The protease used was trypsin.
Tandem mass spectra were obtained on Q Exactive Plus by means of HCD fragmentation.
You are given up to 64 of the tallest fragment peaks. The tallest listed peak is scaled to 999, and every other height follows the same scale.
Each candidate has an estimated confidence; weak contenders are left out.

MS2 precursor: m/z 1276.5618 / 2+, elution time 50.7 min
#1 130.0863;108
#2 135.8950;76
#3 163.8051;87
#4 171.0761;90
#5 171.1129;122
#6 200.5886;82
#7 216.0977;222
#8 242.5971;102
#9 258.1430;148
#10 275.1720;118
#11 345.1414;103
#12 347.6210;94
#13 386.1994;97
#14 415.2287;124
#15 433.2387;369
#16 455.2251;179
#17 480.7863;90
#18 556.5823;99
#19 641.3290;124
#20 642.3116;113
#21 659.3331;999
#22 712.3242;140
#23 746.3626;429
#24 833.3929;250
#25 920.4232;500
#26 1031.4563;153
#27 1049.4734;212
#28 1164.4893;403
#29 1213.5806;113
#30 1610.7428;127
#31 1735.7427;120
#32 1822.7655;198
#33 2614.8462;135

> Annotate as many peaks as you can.
y2 +QK 275.17 | y4 +GT 433.24 | y6 +PE 659.33 | y7 +S 746.36 | y8 +S 833.39 | y9 +S 920.42 | y10 +E 1049.47 | y11 +D 1164.49 | y16 1735.74 | y17 +S 1822.77 | b2 +GL 171.11 | b4 +NT 386.20 | y1-NH3 130.09 | y2-NH3 258.14 | y4-H2O 415.23 | y6-H2O 641.33 | y6-NH3 642.31 | y10-H2O 1031.46 | b5-H2O 455.23 | b7-H2O 712.32 | int. NT 216.10 | int. SQE 345.14

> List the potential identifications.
{"GLNTSQESDDDILDESSSPEGTQK": "99%"}

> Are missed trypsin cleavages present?
No, none.

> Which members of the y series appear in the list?
y2, y4, y6, y7, y8, y9, y10, y11, y16 and y17.

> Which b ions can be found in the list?
b2 and b4.